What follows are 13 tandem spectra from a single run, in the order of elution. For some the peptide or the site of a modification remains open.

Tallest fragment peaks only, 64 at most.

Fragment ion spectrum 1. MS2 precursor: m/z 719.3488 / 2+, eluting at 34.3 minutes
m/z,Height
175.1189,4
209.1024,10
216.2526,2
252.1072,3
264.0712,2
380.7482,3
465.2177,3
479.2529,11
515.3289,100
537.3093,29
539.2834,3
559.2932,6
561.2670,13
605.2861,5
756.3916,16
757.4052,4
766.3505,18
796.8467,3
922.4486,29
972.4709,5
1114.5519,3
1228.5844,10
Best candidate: AHNAASEPAGGVAER picked at isotope +1
Reliability: fairly confident
Residues whose order the peaks leave open: A1-H2, S6-E7, P8-E14
Labelled peaks:
y1	175.1189
b2	209.1024
b5	465.2177
y8	756.3916
y10	972.4709
y12	1114.5519
y13	1228.5844

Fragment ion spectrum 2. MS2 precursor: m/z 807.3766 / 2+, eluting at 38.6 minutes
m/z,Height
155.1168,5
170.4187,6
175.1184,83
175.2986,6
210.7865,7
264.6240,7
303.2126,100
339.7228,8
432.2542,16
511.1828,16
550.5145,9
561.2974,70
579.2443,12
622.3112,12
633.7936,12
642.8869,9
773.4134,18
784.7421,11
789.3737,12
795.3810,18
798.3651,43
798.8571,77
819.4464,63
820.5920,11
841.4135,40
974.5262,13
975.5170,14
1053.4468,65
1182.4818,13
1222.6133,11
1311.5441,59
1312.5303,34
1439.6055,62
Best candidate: VMEEEGLKDEEKR and a sodium ion in place of a proton (+21.982 Da), position not fixed by the fragments
Reliability: fairly confident
Labelled peaks:
y1	175.1184
y2	303.2126
y3	432.2542
b4	511.1828
y4	561.2974
precursor-H2O^2	798.3651
precursor-NH3^2	798.8571
y8	974.5262
b9	1053.4468
b10	1182.4818
b11	1311.5441
b12	1439.6055

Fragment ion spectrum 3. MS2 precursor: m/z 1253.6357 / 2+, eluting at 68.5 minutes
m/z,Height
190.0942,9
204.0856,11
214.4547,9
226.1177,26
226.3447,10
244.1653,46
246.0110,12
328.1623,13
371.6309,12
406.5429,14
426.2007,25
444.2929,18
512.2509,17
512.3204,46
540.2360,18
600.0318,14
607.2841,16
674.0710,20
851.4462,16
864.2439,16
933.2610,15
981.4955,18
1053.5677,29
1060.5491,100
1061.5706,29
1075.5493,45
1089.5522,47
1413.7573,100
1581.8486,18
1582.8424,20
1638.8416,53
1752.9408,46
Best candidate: QGAAPQAENGPAPGLAATTSVATEAPK picked at isotope +1
Reliability: fairly confident
Residues whose order the peaks leave open: Q1-A4, P5-N9, P11-A12, P13-A16, A17-A25, P26-K27
Labelled peaks:
PQ internal	226.1177
y2	244.1653
b4	328.1623
PQAE internal	426.2007
b7-NH3	607.2841
y11	1075.5493
y23^2	1089.5522
y15	1413.7573
y17	1581.8486
y17+i	1582.8424
y18	1638.8416

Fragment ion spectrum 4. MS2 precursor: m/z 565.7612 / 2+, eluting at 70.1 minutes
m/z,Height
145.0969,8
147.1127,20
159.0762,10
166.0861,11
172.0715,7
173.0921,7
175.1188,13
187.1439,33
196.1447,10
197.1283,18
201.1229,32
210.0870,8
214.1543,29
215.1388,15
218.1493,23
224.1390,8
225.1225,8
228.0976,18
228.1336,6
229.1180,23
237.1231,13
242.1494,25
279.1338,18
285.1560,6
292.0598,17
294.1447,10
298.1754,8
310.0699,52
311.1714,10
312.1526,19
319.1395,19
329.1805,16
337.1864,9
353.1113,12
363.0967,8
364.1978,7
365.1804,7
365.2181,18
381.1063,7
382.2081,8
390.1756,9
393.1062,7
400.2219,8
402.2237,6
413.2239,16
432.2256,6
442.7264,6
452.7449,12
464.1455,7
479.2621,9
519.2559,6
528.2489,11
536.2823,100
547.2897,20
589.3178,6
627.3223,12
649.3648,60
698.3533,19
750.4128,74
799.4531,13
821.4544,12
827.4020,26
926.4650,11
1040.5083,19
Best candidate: GC[Trioxidation]TATLGNFAK
Reliability: fairly confident
Residues whose order the peaks leave open: G1-T3
Labelled peaks:
TA-CO internal	145.0969
y1	147.1127
GN internal	172.0715
TA internal	173.0921
TL-CO internal	187.1439
TL-H2O internal	197.1283
y2-NH3	201.1229
TL internal	215.1388
y2	218.1493
LGN internal	285.1560
b3-H2O	292.0598
b3	310.0699
GNF internal	319.1395
a4	353.1113
b4-H2O	363.0967
y3	365.2181
b4	381.1063
GNFA internal	390.1756
y8-H2O^2	402.2237
LGNF internal	432.2256
y9-H2O^2	452.7449
b5-H2O	464.1455
y4	479.2621
y5-NH3	519.2559
y10-H2O^2	528.2489
y5	536.2823
y6	649.3648
y7	750.4128
y8	821.4544

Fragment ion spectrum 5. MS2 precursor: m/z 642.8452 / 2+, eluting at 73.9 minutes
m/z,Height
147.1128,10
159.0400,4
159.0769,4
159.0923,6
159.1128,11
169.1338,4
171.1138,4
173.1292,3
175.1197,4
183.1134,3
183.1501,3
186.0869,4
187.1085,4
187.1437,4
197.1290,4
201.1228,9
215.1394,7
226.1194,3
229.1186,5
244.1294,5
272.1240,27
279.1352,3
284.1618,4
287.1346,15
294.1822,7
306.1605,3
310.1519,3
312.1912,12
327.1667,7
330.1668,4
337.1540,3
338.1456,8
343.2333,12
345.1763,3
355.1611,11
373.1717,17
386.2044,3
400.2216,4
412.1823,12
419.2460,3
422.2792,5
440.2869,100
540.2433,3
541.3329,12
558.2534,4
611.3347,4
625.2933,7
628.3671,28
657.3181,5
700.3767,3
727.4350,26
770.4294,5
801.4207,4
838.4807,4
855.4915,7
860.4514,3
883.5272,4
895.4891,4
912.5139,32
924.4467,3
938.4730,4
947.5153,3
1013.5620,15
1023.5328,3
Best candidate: [Carbamyl]-DLTGQVSTPPVK
Reliability: fairly confident
Residues whose order the peaks leave open: P10-V11
Labelled peaks:
y1	147.1128
b1	159.0400
TG internal	159.0769
VS-CO internal	159.1128
PV-CO internal	169.1338
GQ internal	186.0869
VS internal	187.1085
LT-CO internal	187.1437
PV internal	197.1290
LT internal	215.1394
a2	244.1294
b2	272.1240
TGQ internal	287.1346
PPV internal	294.1822
y3	343.2333
a3	345.1763
b3-H2O	355.1611
b3	373.1717
TGQV internal	386.2044
LTGQ internal	400.2216
b4-H2O	412.1823
y8-H2O^2	419.2460
y4-H2O	422.2792
y4	440.2869
b5-H2O	540.2433
y5	541.3329
b5	558.2534
y6-NH3	611.3347
y6	628.3671
b6	657.3181
y7	727.4350
y8	855.4915
y9-NH3	895.4891
y9	912.5139
b9-H2O	924.4467
y10	1013.5620

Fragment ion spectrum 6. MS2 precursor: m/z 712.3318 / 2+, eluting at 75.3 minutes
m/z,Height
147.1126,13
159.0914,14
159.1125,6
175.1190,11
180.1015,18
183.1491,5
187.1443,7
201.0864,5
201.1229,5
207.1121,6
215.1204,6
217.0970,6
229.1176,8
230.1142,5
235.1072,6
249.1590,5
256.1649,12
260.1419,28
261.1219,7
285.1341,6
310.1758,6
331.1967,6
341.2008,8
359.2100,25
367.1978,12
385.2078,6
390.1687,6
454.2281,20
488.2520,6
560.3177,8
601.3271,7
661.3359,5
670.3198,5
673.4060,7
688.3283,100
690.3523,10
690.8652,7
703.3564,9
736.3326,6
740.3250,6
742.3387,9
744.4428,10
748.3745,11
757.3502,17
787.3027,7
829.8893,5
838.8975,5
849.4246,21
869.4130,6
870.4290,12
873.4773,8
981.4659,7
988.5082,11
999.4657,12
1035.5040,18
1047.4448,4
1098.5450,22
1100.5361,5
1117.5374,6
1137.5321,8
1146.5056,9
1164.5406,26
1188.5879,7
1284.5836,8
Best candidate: MKVELC[Dioxidation]SFSGYK
Reliability: fairly confident
Residues whose order the peaks leave open: M1-K2, L5-C6, S7-F8
Labelled peaks:
y1	147.1126
b2	260.1419
y2	310.1758
b3-H2O	341.2008
b3	359.2100
y3	367.1978
y4	454.2281
b4	488.2520
y6-H2O	670.3198
y6	688.3283
b6	736.3326
y9-H2O	1047.4448
y10-H2O	1146.5056

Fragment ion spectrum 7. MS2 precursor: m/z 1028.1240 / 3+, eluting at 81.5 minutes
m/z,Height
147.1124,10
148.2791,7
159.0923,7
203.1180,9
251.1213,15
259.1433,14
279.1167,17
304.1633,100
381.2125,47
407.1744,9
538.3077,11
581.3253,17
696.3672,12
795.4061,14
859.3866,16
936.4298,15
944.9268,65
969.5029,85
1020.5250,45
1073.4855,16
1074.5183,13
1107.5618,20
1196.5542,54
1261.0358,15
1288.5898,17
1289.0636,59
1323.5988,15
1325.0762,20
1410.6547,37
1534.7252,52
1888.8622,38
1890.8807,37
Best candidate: GVFMAGEEDGSLPEDHSSESPQVDTVSFK picked at isotope +1
Reliability: fairly confident
Residues whose order the peaks leave open: G1-F3, M4-A5, G6-D9, G10-L12, P13-H16, S17-E19, P21-Q22, T25-V26, S27-F28
Labelled peaks:
y1	147.1124
FM-CO internal	251.1213
FM internal	279.1167
b3	304.1633
y3	381.2125
FMAG internal	407.1744
y5	581.3253
y6	696.3672
y7	795.4061
y17-NH3^2	936.4298
y17^2	944.9268
y9	1020.5250
y20^2	1073.4855
y10	1107.5618
y24^2	1288.5898
y13	1410.6547
y17	1888.8622

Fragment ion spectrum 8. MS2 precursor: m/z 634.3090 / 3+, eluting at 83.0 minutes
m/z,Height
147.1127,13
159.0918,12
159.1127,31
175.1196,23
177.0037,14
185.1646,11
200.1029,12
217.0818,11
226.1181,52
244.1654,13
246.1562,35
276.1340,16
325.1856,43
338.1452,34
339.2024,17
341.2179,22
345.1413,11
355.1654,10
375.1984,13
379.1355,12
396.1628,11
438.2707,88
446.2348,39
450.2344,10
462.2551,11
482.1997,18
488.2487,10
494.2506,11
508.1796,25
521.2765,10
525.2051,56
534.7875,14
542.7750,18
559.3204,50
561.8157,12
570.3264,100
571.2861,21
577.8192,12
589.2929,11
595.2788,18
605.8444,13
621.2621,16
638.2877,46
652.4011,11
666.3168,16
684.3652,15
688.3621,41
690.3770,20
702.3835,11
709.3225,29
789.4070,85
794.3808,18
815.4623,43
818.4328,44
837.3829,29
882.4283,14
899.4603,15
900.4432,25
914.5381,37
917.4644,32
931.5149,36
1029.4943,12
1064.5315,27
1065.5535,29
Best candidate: [Carbamyl]-HSQEIAQFQTELAEAR
Reliability: fairly confident
Residues whose order the peaks leave open: H1-Q3
Labelled peaks:
y1	175.1196
y2	246.1562
SQE internal	345.1413
b6^2	355.1654
y3	375.1984
b3-NH3	379.1355
b3	396.1628
y4	446.2348
y8-H2O^2	450.2344
b4-NH3	508.1796
b4	525.2051
y5	559.3204
b5-NH3	621.2621
b5	638.2877
y6	688.3621
b6	709.3225
y7	789.4070
b7	837.3829
y8-H2O	899.4603
y8-NH3	900.4432
y8	917.4644
y9	1064.5315

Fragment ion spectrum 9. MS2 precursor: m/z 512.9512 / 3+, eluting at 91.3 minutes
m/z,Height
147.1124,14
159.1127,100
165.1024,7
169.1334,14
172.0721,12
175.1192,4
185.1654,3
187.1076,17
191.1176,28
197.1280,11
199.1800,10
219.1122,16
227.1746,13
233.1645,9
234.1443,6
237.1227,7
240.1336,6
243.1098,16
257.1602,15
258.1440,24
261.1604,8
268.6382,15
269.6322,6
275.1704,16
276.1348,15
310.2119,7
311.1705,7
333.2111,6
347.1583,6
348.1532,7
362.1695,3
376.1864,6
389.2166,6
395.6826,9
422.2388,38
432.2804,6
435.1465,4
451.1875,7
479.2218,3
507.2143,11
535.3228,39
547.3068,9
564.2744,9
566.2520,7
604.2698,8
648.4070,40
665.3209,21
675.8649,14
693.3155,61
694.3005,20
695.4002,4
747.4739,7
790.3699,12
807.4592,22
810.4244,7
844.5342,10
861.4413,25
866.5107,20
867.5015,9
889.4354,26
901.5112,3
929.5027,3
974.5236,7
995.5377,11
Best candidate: no peptide assigned

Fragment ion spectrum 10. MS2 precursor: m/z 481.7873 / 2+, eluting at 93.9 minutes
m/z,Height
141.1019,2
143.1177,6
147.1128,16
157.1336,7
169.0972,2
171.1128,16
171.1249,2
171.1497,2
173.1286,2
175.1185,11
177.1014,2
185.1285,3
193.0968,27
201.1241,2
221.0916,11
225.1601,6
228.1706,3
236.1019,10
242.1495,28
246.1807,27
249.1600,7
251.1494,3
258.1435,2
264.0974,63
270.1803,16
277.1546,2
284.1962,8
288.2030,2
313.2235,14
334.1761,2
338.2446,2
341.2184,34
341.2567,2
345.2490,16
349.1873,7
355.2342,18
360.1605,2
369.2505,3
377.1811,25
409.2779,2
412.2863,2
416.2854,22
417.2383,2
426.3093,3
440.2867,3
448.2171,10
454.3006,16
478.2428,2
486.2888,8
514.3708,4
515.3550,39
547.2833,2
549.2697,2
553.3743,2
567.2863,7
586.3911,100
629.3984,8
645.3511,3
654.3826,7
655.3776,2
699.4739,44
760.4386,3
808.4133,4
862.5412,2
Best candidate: [Carbamyl]-GYLAVAVVK
Reliability: fairly confident
Residues whose order the peaks leave open: none
Labelled peaks:
AV-CO internal	143.1177
y1	147.1128
LA-CO internal	157.1336
AV internal	171.1128
LA internal	185.1285
y2-H2O	228.1706
a2	236.1019
AVA internal	242.1495
y2	246.1807
YL-CO internal	249.1600
b2	264.0974
VAV internal	270.1803
YL internal	277.1546
LAV internal	284.1962
AVAV internal	341.2184
y3	345.2490
a3	349.1873
LAVA internal	355.2342
VAVV internal	369.2505
b3	377.1811
y4	416.2854
b4	448.2171
y5	515.3550
b5	547.2833
y6	586.3911
y7	699.4739
y8	862.5412

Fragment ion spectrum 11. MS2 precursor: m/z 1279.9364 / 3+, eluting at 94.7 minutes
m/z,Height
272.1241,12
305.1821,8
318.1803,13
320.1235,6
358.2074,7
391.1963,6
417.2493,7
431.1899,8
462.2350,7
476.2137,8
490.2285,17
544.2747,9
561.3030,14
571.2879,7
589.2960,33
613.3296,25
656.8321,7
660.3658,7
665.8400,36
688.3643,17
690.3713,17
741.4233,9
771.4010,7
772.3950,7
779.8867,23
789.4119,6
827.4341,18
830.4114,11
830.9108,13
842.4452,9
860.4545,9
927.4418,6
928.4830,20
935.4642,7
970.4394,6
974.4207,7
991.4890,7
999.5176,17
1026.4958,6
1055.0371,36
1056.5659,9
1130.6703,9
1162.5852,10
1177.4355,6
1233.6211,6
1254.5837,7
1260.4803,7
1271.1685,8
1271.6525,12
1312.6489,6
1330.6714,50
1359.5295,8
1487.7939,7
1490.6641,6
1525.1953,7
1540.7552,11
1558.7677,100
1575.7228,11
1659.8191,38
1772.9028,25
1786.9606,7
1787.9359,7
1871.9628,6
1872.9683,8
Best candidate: VGDFGLVTAMDQ[Deamidated]DEEEQTVLTPMPAYATHTGQVGTK
Reliability: tentative
Alternatives: VGDFGLVTAMDQDEEEQ[Deamidated]TVLTPMPAYATHTGQVGTK (doubtful); VGDFGLVTAMDQDEEEQTVLTPMPAYATHTGQVGTK picked at isotope +1 (doubtful)
Deamidation and a 13C precursor both add about 1 Da.
Labelled peaks for the first candidate:
b3	272.1241
y3	305.1821
FGL internal	318.1803
GDF internal	320.1235
FGLV internal	417.2493
b5	476.2137
a6	561.3030
b6-H2O	571.2879
b6	589.2960
y13-H2O^2	656.8321
y13^2	665.8400
b7	688.3643
y7	690.3713
b8-H2O	771.4010
y15^2	779.8867
b8	789.4119
y8	827.4341
y16^2	830.4114
y16^2+i	830.9108
b9-H2O	842.4452
b9	860.4545
y9	928.4830
b10	991.4890
y10	999.5176
y11	1162.5852
y12	1233.6211
y13-H2O	1312.6489
y13	1330.6714
y28^2	1525.1953
y15-H2O	1540.7552
y15	1558.7677
y29^2	1575.7228
y16	1659.8191
y17	1772.9028
y18	1871.9628
y18+i	1872.9683

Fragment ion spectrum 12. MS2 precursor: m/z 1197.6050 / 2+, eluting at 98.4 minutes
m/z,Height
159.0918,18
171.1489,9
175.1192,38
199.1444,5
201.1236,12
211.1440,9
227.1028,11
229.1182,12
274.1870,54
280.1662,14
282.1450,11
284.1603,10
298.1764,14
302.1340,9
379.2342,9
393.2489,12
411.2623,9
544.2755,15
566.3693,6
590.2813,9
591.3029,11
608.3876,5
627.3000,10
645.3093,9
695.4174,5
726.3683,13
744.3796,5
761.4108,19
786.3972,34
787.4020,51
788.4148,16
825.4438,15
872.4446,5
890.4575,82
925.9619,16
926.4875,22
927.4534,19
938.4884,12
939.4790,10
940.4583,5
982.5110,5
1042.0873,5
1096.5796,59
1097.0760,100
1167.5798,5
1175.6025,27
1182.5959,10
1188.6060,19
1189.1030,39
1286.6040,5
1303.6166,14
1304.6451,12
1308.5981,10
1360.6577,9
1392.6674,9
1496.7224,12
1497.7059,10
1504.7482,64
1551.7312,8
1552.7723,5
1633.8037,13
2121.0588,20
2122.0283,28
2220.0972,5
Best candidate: unknown

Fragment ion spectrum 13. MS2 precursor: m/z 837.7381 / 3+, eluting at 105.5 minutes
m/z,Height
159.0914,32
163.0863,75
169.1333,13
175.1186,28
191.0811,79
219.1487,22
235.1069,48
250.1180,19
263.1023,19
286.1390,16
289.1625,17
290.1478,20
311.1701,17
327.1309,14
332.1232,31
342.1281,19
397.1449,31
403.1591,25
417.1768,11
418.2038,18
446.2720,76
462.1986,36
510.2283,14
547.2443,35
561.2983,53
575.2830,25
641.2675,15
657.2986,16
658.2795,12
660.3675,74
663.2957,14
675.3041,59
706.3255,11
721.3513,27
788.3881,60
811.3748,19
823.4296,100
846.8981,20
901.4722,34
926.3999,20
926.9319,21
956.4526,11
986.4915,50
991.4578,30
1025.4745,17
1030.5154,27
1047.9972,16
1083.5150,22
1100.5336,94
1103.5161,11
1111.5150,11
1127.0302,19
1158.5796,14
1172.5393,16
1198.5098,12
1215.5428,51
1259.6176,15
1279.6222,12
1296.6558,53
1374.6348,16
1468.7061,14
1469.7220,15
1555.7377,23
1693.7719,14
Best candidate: [Carbamyl]-FVDGLMIHSGDPVNYYVDTAVR
Reliability: fairly confident
Residues whose order the peaks leave open: D3-G4, G10-D11, P12-N14, T19-V21
Labelled peaks:
a1	163.0863
y1	175.1186
b1	191.0811
DGL internal	286.1390
b2	290.1478
PVN internal	311.1701
YY internal	327.1309
HSGD internal	397.1449
DGLM internal	417.1768
y4	446.2720
b4	462.1986
y5	561.2983
b5	575.2830
y6	660.3675
b6	706.3255
y7	823.4296
y15^2	846.8981
y8	986.4915
y9-NH3	1083.5150
b11	1215.5428
y11-NH3	1279.6222
y11	1296.6558
y13	1468.7061
y13+i	1469.7220
y14	1555.7377

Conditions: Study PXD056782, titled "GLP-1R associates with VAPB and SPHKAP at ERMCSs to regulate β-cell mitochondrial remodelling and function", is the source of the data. Sample origin: Rattus norvegicus. The study asks how the activated GLP-1 receptor in pancreatic beta cells links to mitochondrial remodelling. Anti-FLAG co-immunoprecipitates from rat INS-1 832/3 cells stably expressing SNAP/FLAG-tagged human GLP-1R were analysed by label-free LC-MS/MS to define receptor interactors under vehicle versus brief agonist stimulation. The protease used was trypsin. Spectra were recorded on Q Exactive using HCD fragmentation.